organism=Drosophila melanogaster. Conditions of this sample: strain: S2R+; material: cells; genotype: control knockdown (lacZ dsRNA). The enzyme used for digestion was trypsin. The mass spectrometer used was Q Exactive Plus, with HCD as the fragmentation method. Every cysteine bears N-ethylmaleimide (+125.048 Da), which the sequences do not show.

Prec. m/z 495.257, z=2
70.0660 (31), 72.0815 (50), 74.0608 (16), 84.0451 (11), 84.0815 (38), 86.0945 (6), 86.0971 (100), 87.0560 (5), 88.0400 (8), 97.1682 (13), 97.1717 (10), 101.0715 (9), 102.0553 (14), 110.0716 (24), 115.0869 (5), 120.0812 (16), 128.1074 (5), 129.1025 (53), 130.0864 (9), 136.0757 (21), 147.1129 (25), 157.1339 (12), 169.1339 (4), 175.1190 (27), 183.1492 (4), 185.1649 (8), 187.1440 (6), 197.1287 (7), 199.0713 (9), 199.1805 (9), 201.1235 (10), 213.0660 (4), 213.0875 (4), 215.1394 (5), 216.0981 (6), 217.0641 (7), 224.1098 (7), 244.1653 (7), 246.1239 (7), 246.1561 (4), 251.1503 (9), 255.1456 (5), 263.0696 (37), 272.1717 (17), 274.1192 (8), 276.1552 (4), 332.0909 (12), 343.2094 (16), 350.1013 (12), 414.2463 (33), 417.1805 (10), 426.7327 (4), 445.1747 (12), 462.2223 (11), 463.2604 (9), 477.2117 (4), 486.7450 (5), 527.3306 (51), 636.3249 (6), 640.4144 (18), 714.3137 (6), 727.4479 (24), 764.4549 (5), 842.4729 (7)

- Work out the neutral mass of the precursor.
  That works out to 988.499 Da: (m/z − 1.00728) × 2.

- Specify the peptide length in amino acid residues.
  9 residues.

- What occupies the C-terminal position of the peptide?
  That is arginine (R).

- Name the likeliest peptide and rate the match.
  M[Oxidation]DSILAAPR
Probability: 99%

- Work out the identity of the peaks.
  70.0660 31 immonium P
72.0815 50 ?
74.0608 16 ?
84.0451 11 ?
84.0815 38 ?
86.0945 6 ?
86.0971 100 immonium L/I
87.0560 5 ?
88.0400 8 immonium D
97.1682 13 ?
97.1717 10 ?
101.0715 9 ?
102.0553 14 ?
110.0716 24 ?
115.0869 5 ?
120.0812 16 ?
128.1074 5 ?
129.1025 53 ?
130.0864 9 ?
136.0757 21 ?
147.1129 25 ?
157.1339 12 ?
169.1339 4 ?
175.1190 27 y1+
183.1492 4 ?
185.1649 8 ?
187.1440 6 ?
197.1287 7 ?
199.0713 9 b2-CH4SO+
199.1805 9 ?
201.1235 10 int(SI)
213.0660 4 ?
213.0875 4 ?
215.1394 5 ?
216.0981 6 ?
217.0641 7 ?
224.1098 7 ?
244.1653 7 ?
246.1239 7 ?
246.1561 4 ?
251.1503 9 ?
255.1456 5 y2-NH3+
263.0696 37 b2+
272.1717 17 y2+
274.1192 8 ?
276.1552 4 ?
332.0909 12 b3-H2O+
343.2094 16 y3+
350.1013 12 b3+
414.2463 33 y4+
417.1805 10 ?
426.7327 4 ?
445.1747 12 b4-H2O+
462.2223 11 ?
463.2604 9 precursor-CH4SO++
477.2117 4 ?
486.7450 5 precursor-NH3++
527.3306 51 y5+
636.3249 6 ?
640.4144 18 y6+
714.3137 6 ?
727.4479 24 y7+
764.4549 5 ?
842.4729 7 y8+

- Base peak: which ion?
  Assignment for m/z 86.0971: immonium L/I, i.e. the immonium ion of leucine or isoleucine.

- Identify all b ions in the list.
  b2 and b3.

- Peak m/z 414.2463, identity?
  m/z 414.2463: y4+, the last 4 residues (AAPR), charge 1+.

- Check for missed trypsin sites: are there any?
  No.